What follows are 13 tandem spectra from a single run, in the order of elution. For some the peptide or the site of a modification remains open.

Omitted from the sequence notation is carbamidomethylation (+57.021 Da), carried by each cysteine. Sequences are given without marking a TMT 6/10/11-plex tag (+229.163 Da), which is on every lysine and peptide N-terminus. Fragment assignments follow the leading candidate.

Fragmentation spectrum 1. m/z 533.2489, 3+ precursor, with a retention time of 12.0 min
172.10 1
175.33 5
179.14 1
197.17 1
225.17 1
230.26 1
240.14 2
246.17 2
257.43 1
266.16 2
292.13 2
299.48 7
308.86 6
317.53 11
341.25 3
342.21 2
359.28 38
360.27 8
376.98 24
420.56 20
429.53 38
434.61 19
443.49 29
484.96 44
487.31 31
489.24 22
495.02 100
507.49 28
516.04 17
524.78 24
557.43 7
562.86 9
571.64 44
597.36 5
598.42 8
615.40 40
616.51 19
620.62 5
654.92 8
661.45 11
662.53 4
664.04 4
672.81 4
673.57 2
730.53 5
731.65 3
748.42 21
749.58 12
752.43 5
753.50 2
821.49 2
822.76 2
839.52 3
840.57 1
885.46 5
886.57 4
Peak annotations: {"175.33": "y1 +R", "359.28": "y3 +PS", "487.31": "y4 +Q", "615.40": "y5 +Q", "752.43": "y6 +H", "376.98": "y6^2", "839.52": "y7 +S", "420.56": "y7^2", "341.25": "y3-H2O", "597.36": "y5-H2O", "598.42": "y5-NH3", "821.49": "y7-H2O", "484.96": "y8-H2O^2", "661.45": "b4-H3PO4", "748.42": "b5-H3PO4", "885.46": "b6-H3PO4", "443.49": "b6-H3PO4^2", "507.49": "b7-H3PO4^2", "571.64": "b8-H3PO4^2", "360.27": "y3 iso1", "616.51": "y5 iso1", "662.53": "b4-H3PO4 iso1", "749.58": "b5-H3PO4 iso1", "753.50": "y6 iso1", "840.57": "y7 iso1"}
Assignment: SQS[+79.9663]FSHQQPSR
Confidence: uncertain
Next best: S[+79.9663]QSFSHQQPSR - uncertain
These differ only in where the modification sits.
Neutral mass: 1596.725 Da

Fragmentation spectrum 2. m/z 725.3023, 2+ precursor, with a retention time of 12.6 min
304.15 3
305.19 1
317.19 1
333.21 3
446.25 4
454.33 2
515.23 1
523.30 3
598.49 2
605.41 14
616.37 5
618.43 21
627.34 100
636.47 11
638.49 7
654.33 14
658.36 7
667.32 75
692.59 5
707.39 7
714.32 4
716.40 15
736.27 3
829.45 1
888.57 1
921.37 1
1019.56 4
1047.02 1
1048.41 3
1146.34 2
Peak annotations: {"333.21": "y3 +ASR", "446.25": "y4 +I", "714.32": "y6 +TS[+79.9663]", "317.19": "b1 +S", "454.33": "b2 +H", "736.27": "b4 +S[+79.9663]D", "515.23": "y5-H3PO4", "616.37": "y6-H3PO4", "523.30": "b3-H3PO4", "1019.56": "b7-H3PO4", "716.40": "p-H2O^2"}
Assignment: SHS[+79.9663]DTS[+79.9663]IASR
Confidence: favoured
Next best: SHS[+79.9663]DT[+79.9663]SIASR - outside chance
These differ only in where the modification sits.
Neutral mass: 1448.590 Da

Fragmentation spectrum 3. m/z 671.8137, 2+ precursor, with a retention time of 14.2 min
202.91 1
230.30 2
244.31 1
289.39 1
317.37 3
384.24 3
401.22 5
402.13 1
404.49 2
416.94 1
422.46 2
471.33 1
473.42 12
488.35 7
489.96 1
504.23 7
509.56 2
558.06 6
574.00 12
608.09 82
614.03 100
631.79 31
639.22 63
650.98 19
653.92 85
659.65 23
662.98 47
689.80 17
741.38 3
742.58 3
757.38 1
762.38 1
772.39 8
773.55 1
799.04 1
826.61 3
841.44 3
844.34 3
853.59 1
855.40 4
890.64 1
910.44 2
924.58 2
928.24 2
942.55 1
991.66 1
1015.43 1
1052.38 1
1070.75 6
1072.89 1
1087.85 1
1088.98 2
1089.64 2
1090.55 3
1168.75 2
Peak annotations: {"401.22": "y3 +PER", "488.35": "y4 +S", "772.39": "y7 +LGN", "317.37": "b1 +S", "741.38": "b5", "855.40": "b6 +N", "384.24": "y3-NH3", "841.44": "y8-H3PO4", "473.42": "b3-H3PO4", "757.38": "b6-H3PO4", "844.34": "b7-H3PO4", "1070.75": "b9-H3PO4", "662.98": "p-H2O^2", "402.13": "y3 iso1", "773.55": "y7 iso1"}
Assignment: SSS[+79.9663]LGNSPER
Confidence: probable
Next best: SS[+79.9663]SLGNSPER - outside chance
These differ only in where the modification sits.
Calculated mass: 1341.6129 Da
Neutral mass: 1341.613 Da

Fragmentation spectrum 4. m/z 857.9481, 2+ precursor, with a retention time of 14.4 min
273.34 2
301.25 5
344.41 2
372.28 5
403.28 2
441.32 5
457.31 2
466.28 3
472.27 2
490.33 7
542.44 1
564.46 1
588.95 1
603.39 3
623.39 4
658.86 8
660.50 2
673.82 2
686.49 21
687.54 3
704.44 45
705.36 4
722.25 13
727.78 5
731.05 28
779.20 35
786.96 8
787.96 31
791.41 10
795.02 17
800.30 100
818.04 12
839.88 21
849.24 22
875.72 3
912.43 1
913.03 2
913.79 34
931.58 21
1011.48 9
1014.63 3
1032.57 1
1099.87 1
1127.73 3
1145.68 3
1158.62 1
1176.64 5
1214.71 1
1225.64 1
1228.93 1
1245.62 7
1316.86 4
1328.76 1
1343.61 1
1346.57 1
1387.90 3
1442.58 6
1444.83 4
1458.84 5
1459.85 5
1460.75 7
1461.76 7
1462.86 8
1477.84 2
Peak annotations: {"403.28": "y3 +NNR", "490.33": "y4 +S", "603.39": "y5 +I", "704.44": "y6 +T", "1176.64": "y8 +KD", "301.25": "b1 +A", "372.28": "b2 +A", "1011.48": "b5 +S[+79.9663]KD", "472.27": "y4-H2O", "686.49": "y6-H2O", "1245.62": "y9-H3PO4", "623.39": "y9-H3PO4^2", "1316.86": "y10-H3PO4", "658.86": "y10-H3PO4^2", "441.32": "b3-H3PO4", "913.79": "b5-H3PO4", "457.31": "b5-H3PO4^2", "1014.63": "b6-H3PO4", "1127.73": "b7-H3PO4", "1214.71": "b8-H3PO4", "1328.76": "b9-H3PO4", "722.25": "b10-H3PO4^2", "849.24": "p-H2O^2", "705.36": "y6 iso1"}
Assignment: AAS[+79.9663]KDTISNNR
Confidence: secure
Calculated mass: 1713.8817 Da
Neutral mass: 1713.882 Da

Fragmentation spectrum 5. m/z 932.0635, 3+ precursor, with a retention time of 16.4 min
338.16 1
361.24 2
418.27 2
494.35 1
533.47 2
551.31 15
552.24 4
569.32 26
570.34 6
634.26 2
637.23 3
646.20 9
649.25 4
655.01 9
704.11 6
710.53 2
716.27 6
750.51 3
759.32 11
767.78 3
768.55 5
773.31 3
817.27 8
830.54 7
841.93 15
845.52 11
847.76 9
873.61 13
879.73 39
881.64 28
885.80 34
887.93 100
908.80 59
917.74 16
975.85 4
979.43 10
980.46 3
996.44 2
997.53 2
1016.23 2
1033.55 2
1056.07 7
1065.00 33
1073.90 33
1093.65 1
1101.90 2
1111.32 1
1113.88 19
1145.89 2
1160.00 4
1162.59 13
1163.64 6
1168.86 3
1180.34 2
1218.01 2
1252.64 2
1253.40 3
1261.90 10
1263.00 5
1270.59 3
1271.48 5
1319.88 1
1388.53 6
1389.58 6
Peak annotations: {"649.25": "y5", "979.43": "y8 +SQD", "704.11": "y11^2 +RRD", "881.64": "y14^2 +EPE", "361.24": "b1 +M", "418.27": "b2 +G", "845.52": "b7", "1033.55": "b9 +GM", "1162.59": "b10 +E", "908.80": "b15^2", "1016.23": "b17^2 +SQ", "1073.90": "b18^2 +D", "494.35": "y4-H3PO4", "551.31": "y5-H3PO4", "996.44": "y9-H3PO4", "1389.58": "y11-NH3", "655.01": "y11-H3PO4^2", "759.32": "y12-H2O^2", "1168.86": "y22-H3PO4^2", "841.93": "b14-H2O^2", "1261.90": "b22-H3PO4^2", "552.24": "y5-H3PO4 iso1", "980.46": "y8 iso1", "1163.64": "b10 iso1"}
Assignment: MGPSGGEGMEPERRDSQDGSS[+79.9663]YR
Confidence: uncertain
Next best: MGPSGGEGMEPERRDSQDGS[+79.9663]SYR - outside chance; MGPSGGEGMEPERRDS[+79.9663]QDGSSYR - outside chance
These differ only in where the modification sits.
Neutral mass: 2793.169 Da

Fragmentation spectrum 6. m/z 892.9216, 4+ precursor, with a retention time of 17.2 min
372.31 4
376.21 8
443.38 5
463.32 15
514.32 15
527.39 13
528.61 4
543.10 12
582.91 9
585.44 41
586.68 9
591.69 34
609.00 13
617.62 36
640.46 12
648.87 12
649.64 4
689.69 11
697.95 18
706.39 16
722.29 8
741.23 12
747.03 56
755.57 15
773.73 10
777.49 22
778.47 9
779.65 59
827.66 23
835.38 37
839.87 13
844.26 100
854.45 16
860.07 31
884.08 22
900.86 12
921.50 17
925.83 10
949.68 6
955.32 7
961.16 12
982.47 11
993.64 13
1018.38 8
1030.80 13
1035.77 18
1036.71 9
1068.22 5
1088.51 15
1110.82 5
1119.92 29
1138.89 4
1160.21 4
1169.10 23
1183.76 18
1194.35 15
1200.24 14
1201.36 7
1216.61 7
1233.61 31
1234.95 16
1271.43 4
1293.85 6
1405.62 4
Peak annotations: {"376.21": "y1 +K", "463.32": "y2 +S", "777.49": "y5 +GEQ", "921.50": "y7 +GS", "1035.77": "y8 +N", "1233.61": "y10 +PT", "617.62": "y10^2", "1405.62": "y12 +GD", "1030.80": "y18^2", "1194.35": "y21^2 +PDD", "982.47": "y24^3 +LSK", "697.95": "b8^2", "755.57": "b9^2 +D", "949.68": "b13^2", "1018.38": "b14^2 +H", "722.29": "b15^3 +E", "741.23": "b16^3 +G", "779.65": "b17^3 +D", "993.64": "b24^3", "1216.61": "y10-NH3", "827.66": "y14-H2O^2", "527.39": "b3-H3PO4", "543.10": "b6-H3PO4^2", "648.87": "b8-H3PO4^2", "706.39": "b9-H3PO4^2", "900.86": "b13-H3PO4^2", "1119.92": "b17-H3PO4^2", "747.03": "b17-H3PO4^3", "640.46": "b4-H3PO4 or b7^2", "778.47": "y5 iso1", "1036.71": "y8 iso1"}
Assignment: NNS[+79.9663]LSKPDDSTEAHEGDPTNGSGEQSK
Confidence: favoured
Next best: NNSLS[+79.9663]KPDDSTEAHEGDPTNGSGEQSK - outside chance
These differ only in where the modification sits.
Neutral mass: 3567.657 Da

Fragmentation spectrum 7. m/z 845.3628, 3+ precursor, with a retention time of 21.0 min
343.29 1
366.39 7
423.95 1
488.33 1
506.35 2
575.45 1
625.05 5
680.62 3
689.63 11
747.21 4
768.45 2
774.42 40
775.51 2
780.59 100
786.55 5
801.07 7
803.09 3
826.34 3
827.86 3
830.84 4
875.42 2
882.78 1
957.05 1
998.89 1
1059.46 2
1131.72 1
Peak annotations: {"366.39": "y4^2", "625.05": "y9^2", "689.63": "y10^2 +E", "747.21": "y11^2 +D", "830.84": "y12^2 +S[+79.9663]", "343.29": "b1 +I", "506.35": "b2 +Y", "875.42": "b5 +S[+79.9663]SD", "780.59": "b11^2", "1059.46": "b7-H3PO4"}
Assignment: IYS[+79.9663]SDS[+79.9663]DEGSEEDKAQR
Confidence: uncertain
Next best: IYSS[+79.9663]DS[+79.9663]DEGSEEDKAQR - outside chance; IYS[+79.9663]S[+79.9663]DSDEGSEEDKAQR - outside chance; IYS[+79.9663]SDSDEGS[+79.9663]EEDKAQR - outside chance
These differ only in where the modification sits.
Neutral mass: 2533.067 Da

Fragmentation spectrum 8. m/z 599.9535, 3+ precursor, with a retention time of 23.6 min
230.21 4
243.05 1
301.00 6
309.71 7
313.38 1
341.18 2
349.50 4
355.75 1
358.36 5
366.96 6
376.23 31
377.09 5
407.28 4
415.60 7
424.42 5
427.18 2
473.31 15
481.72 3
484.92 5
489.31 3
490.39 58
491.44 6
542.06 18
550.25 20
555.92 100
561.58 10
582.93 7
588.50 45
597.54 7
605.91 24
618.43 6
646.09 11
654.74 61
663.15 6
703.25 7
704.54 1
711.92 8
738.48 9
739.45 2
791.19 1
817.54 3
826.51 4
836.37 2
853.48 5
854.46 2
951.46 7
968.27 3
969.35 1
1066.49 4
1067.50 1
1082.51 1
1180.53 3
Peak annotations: {"376.23": "y1 +K", "490.39": "y2 +N", "618.43": "y3 +Q", "309.71": "y3^2", "424.42": "y5^2 +DN", "481.72": "y6^2 +D", "836.37": "b4", "951.46": "b5 +D", "1066.49": "b6 +D", "1180.53": "b7 +N", "654.74": "b8^2 +Q", "711.92": "b9^2 +N", "358.36": "y1-H2O", "738.48": "b4-H3PO4", "853.48": "b5-H3PO4", "427.18": "b5-H3PO4^2", "484.92": "b6-H3PO4^2", "1082.51": "b7-H3PO4", "542.06": "b7-H3PO4^2", "605.91": "b8-H3PO4^2", "646.09": "b8-H2O^2", "473.31": "y2-NH3 or y6-NH3^2", "377.09": "y1 iso1", "491.44": "y2 iso1", "739.45": "b4-H3PO4 iso1", "854.46": "b5-H3PO4 iso1", "1067.50": "b6 iso1"}
Assignment: YYS[+79.9663]IDDNQNK
Confidence: secure
Calculated mass: 1796.8388 Da
Neutral mass: 1796.839 Da

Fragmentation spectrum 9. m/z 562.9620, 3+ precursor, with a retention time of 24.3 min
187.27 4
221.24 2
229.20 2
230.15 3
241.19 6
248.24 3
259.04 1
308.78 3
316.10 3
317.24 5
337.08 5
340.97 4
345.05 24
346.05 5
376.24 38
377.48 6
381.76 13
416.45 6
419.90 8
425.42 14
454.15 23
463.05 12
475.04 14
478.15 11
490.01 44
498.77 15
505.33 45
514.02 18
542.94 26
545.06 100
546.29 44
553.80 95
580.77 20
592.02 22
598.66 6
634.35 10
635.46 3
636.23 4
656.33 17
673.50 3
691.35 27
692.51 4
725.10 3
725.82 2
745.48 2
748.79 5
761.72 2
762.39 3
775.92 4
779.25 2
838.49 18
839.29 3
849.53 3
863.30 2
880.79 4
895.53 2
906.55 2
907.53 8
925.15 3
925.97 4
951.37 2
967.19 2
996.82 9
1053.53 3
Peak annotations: {"376.24": "y1 +K", "505.33": "y2 +E", "634.35": "y3 +E", "691.35": "y4 +G", "762.39": "y5 +A", "381.76": "y5^2", "849.53": "y6 +S", "425.42": "y6^2", "838.49": "b5", "419.90": "b5^2", "463.05": "b6^2 +S", "498.77": "b7^2 +A", "1053.53": "b8 +G", "592.02": "b9^2 +E", "656.33": "b10^2 +E", "580.77": "y9-H3PO4^2", "907.53": "b6-H2O", "454.15": "b6-H2O^2", "490.01": "b7-H2O^2", "478.15": "b8-H3PO4^2", "542.94": "b9-H3PO4^2", "635.46": "y3 iso1", "692.51": "y4 iso1"}
Assignment: LSS[+79.9663]QISAGEEK
Confidence: uncertain
Next best: LS[+79.9663]SQISAGEEK - uncertain
These differ only in where the modification sits.
Neutral mass: 1685.864 Da

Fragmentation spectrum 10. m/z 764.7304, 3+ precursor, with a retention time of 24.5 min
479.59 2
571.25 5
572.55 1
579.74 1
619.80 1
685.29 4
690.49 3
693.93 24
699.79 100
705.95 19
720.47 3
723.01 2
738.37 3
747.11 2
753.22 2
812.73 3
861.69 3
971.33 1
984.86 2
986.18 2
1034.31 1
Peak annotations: {"861.69": "y11^2", "571.25": "b3 +LID", "812.73": "y11-H3PO4^2"}
Assignment: LIDRTES[+79.9663]LNRS[+79.9663]IEK
Confidence: outside chance
Next best: LIDRT[+79.9663]ESLNRS[+79.9663]IEK - outside chance; LIDRT[+79.9663]ES[+79.9663]LNRSIEK - outside chance
These differ only in where the modification sits.
Neutral mass: 2291.169 Da

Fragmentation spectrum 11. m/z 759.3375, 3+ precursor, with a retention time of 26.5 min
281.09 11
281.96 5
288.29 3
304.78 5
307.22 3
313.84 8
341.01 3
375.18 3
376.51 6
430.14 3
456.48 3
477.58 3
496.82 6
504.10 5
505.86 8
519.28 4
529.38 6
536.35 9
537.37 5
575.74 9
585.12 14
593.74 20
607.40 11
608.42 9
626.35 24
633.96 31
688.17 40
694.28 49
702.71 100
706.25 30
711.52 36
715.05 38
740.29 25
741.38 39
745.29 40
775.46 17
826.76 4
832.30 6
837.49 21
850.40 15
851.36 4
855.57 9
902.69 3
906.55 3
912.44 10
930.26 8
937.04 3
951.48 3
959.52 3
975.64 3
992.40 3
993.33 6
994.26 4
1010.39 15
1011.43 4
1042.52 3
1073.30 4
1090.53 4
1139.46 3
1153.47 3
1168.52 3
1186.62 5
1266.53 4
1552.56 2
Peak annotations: {"288.29": "y2 +IR", "375.18": "y3 +S", "529.38": "y5 +PG", "626.35": "y6 +P", "313.84": "y6^2", "850.40": "y8 +GS[+79.9663]", "1010.39": "y9 +C", "505.86": "y9^2", "711.52": "y13^2", "855.57": "b6", "1153.47": "b9 +PSN", "1266.53": "b10 +L", "633.96": "b10^2", "951.48": "b16^2", "832.30": "y8-H2O", "912.44": "y9-H3PO4", "992.40": "y9-H2O", "993.33": "y9-NH3", "496.82": "y9-H2O^2", "1139.46": "y11-H3PO4", "837.49": "b6-H2O", "1168.52": "b10-H3PO4", "585.12": "b10-H3PO4^2", "902.69": "b16-H3PO4^2", "1042.52": "b18-H2O^2", "851.36": "y8 iso1", "994.26": "y9-NH3 iso1"}
Assignment: NSSLGS[+79.9663]PSNLCGS[+79.9663]PPGSIR
Confidence: outside chance
Next best: NS[+79.9663]SLGSPSNLCGS[+79.9663]PPGSIR - outside chance; NSS[+79.9663]LGSPSNLCGS[+79.9663]PPGSIR - outside chance; NSSLGSPS[+79.9663]NLCGS[+79.9663]PPGSIR - outside chance
These differ only in where the modification sits.
Neutral mass: 2274.991 Da

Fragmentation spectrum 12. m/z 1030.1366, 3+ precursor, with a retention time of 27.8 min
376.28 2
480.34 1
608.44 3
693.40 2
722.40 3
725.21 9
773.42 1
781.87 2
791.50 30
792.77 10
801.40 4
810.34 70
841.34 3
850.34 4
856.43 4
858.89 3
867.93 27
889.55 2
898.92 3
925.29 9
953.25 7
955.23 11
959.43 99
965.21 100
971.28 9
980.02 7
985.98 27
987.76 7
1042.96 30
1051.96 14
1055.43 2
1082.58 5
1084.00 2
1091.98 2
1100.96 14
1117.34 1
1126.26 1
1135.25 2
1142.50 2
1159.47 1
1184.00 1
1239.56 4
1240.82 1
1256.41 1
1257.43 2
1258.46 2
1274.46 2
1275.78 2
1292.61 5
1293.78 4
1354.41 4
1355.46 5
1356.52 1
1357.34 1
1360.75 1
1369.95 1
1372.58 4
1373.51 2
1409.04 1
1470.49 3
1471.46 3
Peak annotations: {"856.43": "y5", "1082.58": "y7 +PE", "725.21": "y10^2 +RPL", "810.34": "y12^2 +GI", "867.93": "y13^2 +D", "925.29": "y14^2 +D", "1051.96": "y16^2 +S[+79.9663]S", "1100.96": "y17^2 +P", "608.44": "b3 +SYQ", "722.40": "b4 +N", "1355.46": "b9", "1470.49": "b10 +D", "959.43": "y15-H2O^2", "1042.96": "y16-H2O^2", "791.50": "b5-H3PO4", "1055.43": "b7-H3PO4", "1372.58": "b10-H3PO4", "850.34": "b13-H3PO4^2", "955.23": "b15-H3PO4^2", "1356.52": "b9 iso1", "1373.51": "b10-H3PO4 iso1", "1471.46": "b10 iso1"}
Assignment: SYQNS[+79.9663]PS[+79.9663]SDDGIRPLPEYSTEK
Confidence: favoured
Next best: SYQNS[+79.9663]PSS[+79.9663]DDGIRPLPEYSTEK - outside chance
These differ only in where the modification sits.
Neutral mass: 3087.388 Da

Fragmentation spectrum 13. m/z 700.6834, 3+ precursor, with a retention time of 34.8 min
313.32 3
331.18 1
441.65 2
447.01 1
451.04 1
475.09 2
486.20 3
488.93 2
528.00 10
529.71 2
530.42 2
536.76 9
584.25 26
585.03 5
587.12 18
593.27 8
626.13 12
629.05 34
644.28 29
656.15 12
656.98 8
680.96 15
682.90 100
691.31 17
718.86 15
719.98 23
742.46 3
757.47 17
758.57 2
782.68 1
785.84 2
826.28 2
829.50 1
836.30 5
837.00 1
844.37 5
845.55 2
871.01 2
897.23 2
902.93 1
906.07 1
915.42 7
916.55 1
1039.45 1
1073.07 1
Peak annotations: {"530.42": "y4", "587.12": "y5 +G", "644.28": "y6 +G", "844.37": "y8 +SL", "915.42": "y9 +A", "475.09": "b2 +NM", "742.46": "b5 +PGL", "536.76": "b9^2", "593.27": "b10^2 +L", "629.05": "b11^2 +A", "331.18": "y3-H3PO4", "626.13": "y6-H2O", "528.00": "b9-H2O^2", "584.25": "b10-H2O^2", "719.98": "b13-H2O^2", "871.01": "b17-H3PO4^2", "757.47": "y7 or b14^2", "845.55": "y8 iso1", "916.55": "y9 iso1"}
Assignment: NMPGLSAATLASLGGTS[+79.9663]SR
Confidence: favoured
Next best: NMPGLSAATLASLGGTSS[+79.9663]R - outside chance
These differ only in where the modification sits.
Neutral mass: 2099.028 Da

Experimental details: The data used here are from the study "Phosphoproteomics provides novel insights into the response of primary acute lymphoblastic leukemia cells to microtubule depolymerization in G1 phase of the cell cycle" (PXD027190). The sample was sourced from Homo sapiens. The study asks which protein expression and phosphorylation changes follow microtubule depolymerization by vincristine in G1-phase primary acute lymphoblastic leukemia cells. Elutriated G1 cells were treated with vehicle or vincristine for 12 h, with or without palbociclib pretreatment to block death induction, in biological triplicate and measured by TMT-multiplexed phosphoproteomics and total proteomics. RIPA lysis, FASP trypsin/LysC digestion, TMT10-plex labelling, TiO2 and Fe-NTA phosphopeptide enrichment, basic pH RP fractionation into 18 super-fractions, nanoLC C18, Orbitrap Fusion Lumos SPS-MS3. The sample: strain: ALL-5 primary acute lymphoblastic leukemia cells; material: cells (G1 phase, elutriated); health: acute lymphoblastic leukemia; medium: Iscove's Modified Dulbecco's Medium with supplements; extract: phosphopeptide enriched (TiO2 and Fe-NTA). The protease here was trypsin. The mass spectrometer was Orbitrap Fusion Lumos. Fragment m/z values are accurate only to about 0.5.